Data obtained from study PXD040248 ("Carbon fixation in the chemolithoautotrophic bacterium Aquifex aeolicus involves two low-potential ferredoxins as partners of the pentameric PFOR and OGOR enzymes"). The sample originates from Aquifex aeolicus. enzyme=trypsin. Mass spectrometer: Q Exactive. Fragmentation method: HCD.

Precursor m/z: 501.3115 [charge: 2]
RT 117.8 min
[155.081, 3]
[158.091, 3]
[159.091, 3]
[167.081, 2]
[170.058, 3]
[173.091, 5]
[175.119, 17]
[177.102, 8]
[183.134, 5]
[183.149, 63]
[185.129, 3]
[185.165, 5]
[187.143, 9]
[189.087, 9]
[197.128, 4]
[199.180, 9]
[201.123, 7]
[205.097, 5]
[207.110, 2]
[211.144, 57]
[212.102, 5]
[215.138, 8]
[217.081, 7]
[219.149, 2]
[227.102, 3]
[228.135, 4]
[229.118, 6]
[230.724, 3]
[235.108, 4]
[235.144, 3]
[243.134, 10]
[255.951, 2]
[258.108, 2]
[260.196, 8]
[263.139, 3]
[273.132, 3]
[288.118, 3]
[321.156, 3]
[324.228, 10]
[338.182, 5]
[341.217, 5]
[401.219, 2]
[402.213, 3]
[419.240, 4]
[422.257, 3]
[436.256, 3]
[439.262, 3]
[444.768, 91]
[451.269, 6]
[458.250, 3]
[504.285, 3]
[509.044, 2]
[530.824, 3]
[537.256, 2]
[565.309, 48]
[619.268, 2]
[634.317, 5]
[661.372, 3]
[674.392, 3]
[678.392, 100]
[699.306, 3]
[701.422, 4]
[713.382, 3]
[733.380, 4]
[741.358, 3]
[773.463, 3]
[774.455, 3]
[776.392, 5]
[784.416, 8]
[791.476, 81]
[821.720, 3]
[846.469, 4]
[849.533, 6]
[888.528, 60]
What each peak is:
ion	m/z
y1 +R	175.119
y2 +Y	338.182
y3 +L	451.269
y4 +N	565.309
y5 +I	678.392
y6 +L	791.476
y7 +P	888.528
y7^2+	444.768
b2 +IP	211.144
b3 +L	324.228
y1-17	158.091
y2-17	321.156
y5-17	661.372
y6-17	774.455
y7-17^2+	436.256
a2	183.149
int IN	228.135
int LIN	341.217
int INLY	504.285
Suggested sequence: IPLINLYR
Match probability: 0.99
PTMs: none; Formula: C48H80N12O11; Precursor error: +1.5 ppm; Bonds covered: 7 of 7; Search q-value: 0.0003; Order not fixed by the main ion series: none